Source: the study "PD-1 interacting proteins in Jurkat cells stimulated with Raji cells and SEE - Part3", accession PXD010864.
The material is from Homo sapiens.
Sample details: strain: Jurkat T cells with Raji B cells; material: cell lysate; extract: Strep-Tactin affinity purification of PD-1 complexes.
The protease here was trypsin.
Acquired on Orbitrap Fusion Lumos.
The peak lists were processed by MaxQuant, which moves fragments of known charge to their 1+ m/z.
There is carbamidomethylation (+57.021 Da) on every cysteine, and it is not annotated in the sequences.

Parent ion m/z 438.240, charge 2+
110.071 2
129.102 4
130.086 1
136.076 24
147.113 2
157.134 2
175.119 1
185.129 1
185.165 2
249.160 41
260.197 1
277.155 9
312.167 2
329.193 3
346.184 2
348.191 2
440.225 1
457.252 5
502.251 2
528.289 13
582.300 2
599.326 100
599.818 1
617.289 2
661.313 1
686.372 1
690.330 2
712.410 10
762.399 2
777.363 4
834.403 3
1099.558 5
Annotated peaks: 175.119 y(1) +R, 329.193 y(3) +GP, 457.252 y(4) +Q, 528.289 y(5) +A, 599.326 y(6) +A, 712.410 y(7) +I, 277.155 b(2) +YI, 348.191 b(3) +A, 312.167 y(3)-NH3, 440.225 y(4)-NH3, 582.300 y(6)-NH3, 249.160 a(2), 157.134 int. IA-CO, 185.129 int. IA, 136.076 imm(Y)
Top candidate: YIAAQGPR, 99%
PTMs: none | Calculated monoisotopic mass: 874.4661 Da | Backbone bonds with an ion: 6 of 7 | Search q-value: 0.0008 | Species: Homo sapiens | Precursor neutral mass: 874.465 Da | Order taken from the database: G6-P7